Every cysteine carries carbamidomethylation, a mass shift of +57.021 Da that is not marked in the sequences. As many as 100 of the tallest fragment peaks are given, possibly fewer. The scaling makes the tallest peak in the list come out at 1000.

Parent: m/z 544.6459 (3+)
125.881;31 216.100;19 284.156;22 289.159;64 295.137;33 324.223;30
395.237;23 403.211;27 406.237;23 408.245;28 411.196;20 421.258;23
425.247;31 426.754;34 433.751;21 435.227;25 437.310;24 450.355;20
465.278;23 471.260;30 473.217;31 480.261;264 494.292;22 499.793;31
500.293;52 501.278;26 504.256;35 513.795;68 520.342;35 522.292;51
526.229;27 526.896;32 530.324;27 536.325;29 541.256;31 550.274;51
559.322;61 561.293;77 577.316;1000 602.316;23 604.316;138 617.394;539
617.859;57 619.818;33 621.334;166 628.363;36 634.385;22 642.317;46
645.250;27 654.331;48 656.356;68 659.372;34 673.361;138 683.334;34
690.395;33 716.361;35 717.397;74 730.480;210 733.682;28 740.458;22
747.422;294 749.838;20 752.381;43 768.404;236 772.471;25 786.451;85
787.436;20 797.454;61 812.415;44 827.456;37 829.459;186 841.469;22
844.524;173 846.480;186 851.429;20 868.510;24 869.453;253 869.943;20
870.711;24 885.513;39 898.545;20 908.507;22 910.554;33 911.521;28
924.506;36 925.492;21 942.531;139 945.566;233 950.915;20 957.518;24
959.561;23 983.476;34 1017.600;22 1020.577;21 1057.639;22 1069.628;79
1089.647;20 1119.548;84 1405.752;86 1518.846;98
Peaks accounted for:
ion	m/z
y5++	289.159
y4	480.261
y5	577.316
y11++	617.859
b6	673.361
y6	690.395
y7	747.422
b7	786.451
y8-NH3	829.459
y8	846.480
b8	885.513
b9-H2O	924.506
b9-NH3	925.492
b9	942.531
y9	959.561
y13	1405.752
y14	1518.846
Sequence: LLGNFQLVGIPPAHR, probability 0.99
Chemical formula: C76H122N22O18; Calculated mass: 1630.9307 Da; Precursor error: -9.1 ppm; Share of listed intensity explained: 38%; Bonds covered: 9 of 14; From protein: Iron-sulfur cluster biogenesis chaperone, mitochondrial (PDIGIT_LOCUS10318, A0A9W4UK86); Residues: 494-508; Organism: Periconia digitata

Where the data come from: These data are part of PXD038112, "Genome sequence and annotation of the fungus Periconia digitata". The origin of the sample is Periconia digitata. Sample conditions: strain: Y3 (CNCM I-4278); material: mycelium. Digestion was done with trypsin. Recorded on timsTOF Pro.